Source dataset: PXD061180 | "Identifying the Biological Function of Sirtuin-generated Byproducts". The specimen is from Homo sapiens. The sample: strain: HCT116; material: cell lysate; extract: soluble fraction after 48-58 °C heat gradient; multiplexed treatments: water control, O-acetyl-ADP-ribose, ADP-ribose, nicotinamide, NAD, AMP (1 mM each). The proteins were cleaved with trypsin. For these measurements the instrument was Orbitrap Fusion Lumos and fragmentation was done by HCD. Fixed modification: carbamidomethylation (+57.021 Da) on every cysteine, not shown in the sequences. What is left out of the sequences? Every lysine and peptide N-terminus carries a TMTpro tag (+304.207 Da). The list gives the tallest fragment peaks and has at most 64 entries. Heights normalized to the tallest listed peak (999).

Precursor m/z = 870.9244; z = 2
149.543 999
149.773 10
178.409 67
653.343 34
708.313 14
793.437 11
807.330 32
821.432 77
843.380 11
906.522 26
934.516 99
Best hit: SSSSPALPTAGNCTS
Estimated probability: 0.60
Observed mass: 1739.834 Da
Peak annotations:
b4: 653.343
a6: 793.437
y8: 807.330
b6: 821.432
a7: 906.522
b7: 934.516